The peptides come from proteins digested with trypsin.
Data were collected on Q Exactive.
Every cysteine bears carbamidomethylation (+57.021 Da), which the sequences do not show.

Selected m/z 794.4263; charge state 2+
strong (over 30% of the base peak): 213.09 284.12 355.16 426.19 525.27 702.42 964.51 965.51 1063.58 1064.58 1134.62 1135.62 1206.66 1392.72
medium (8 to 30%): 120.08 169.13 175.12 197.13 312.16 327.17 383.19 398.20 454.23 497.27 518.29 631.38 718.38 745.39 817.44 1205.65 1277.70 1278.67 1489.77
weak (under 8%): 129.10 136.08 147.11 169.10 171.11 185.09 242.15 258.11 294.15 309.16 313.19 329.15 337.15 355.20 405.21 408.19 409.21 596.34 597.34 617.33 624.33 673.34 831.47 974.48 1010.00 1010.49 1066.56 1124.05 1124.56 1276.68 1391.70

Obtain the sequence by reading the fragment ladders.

The 2+ precursor ion, m/z 794.4263, has neutral mass 1586.838 Da.

Reading from the C-terminal end, the y series starts at water plus a proton (19.018):
y1 175.12: +156.10 = R
y3 405.21: +230.09 = a gap, perhaps E + T, or M + V
y4 518.29: +113.08 = L/I
y5 631.38: +113.09 = L/I
y6 702.42: +71.04 = A
y7 817.44: +115.02 = D
y8 964.51: +147.07 = F
y9 1063.58: +99.07 = V
y10 1134.62: +71.04 = A
y11 1205.65: +71.03 = A
y12 1276.68: +71.03 = A
y13 1391.70: +115.02 = D
Mass difference, last y ion to MH+: 196.15 = an unresolved gap

We read the b series from the N-terminus, starting from a proton (1.007):
b2 197.13: +196.12 = a gap, perhaps P + V
b3 312.16: +115.03 = D
b4 383.19: +71.03 = A
b5 454.23: +71.04 = A
b6 525.27: +71.04 = A
b7 624.33: +99.06 = V

Reading, N- to C-terminus: {196.12}DAAAVFDALL{230.09}R (unresolved stretches are given as masses). Read L as L or I.

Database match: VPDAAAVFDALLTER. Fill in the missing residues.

196.12 = VP (calculated 196.121)
230.09 = TE (calculated 230.090)
Peptide mass: 1586.830 Da (calculated).

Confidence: high, 99%
Interpreted peaks:
175.12 → y1
405.21 → y3
518.29 → y4
631.38 → y5
702.42 → y6
817.44 → y7
964.51 → y8
1063.58 → y9
1134.62 → y10
1205.65 → y11
1276.68 → y12
1391.70 → y13
197.13 → b2
312.16 → b3
383.19 → b4
454.23 → b5
525.27 → b6
624.33 → b7
294.15 → b3-H2O
169.13 → a2
355.20 → a4
497.27 → a6
596.34 → a7
242.15 → AAV internal
258.11 → DAA internal
284.12 → PDA internal
313.19 → AAAV internal
329.15 → DAAA internal
355.16 → PDAA internal
120.08 → immonium F